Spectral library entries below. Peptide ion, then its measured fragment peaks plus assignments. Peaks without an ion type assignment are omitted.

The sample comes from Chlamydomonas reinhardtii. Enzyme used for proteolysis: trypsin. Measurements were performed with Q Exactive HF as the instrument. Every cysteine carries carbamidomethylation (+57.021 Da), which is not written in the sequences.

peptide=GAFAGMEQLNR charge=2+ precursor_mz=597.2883
120.081 10 Imm-F
158.092 1 y1-NH3
175.119 7 y1
276.134 7 b3
402.244 3 y3
530.299 9 y4
659.345 10 y5
847.408 100 y7
918.436 55 y8
Assignment confidence: 99%

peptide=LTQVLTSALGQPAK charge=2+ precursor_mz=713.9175
129.102 14 y1-H2O
130.086 4 y1-NH3
147.112 10 y1
197.128 8 b2-H2O
201.124 4 y2-NH3
218.149 4 y2
315.203 35 y3
325.187 22 b3-H2O
343.198 11 b3
425.239 5 b4-NH3
442.266 16 b4
771.433 44 y8
872.481 100 y9
985.558 85 y10
Assignment confidence: 99%

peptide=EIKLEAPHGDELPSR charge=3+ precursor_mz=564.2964
215.139 11 a2
243.133 2 b2
359.203 7 y3
442.265 3 int KLEA
472.285 7 y4
495.245 5 y9-H2O^2
539.763 7 y10^2
601.333 24 y5
604.291 10 y11^2
660.828 16 y12^2
773.378 100 y7
910.436 26 y8
1007.488 58 y9
1448.745 23 y13
Assignment confidence: 99%

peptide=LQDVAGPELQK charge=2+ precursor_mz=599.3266
102.055 6 Imm-E
129.102 62 y1-H2O
130.086 19 y1-NH3
147.113 36 y1
225.123 16 b2-NH3
242.149 34 b2
258.146 8 y2-NH3
275.171 21 y2
329.184 19 a3
357.173 26 b3
614.347 73 y5
664.335 63 b7-NH3
671.366 99 y6
742.401 93 y7
956.510 100 y9
Assignment confidence: 99%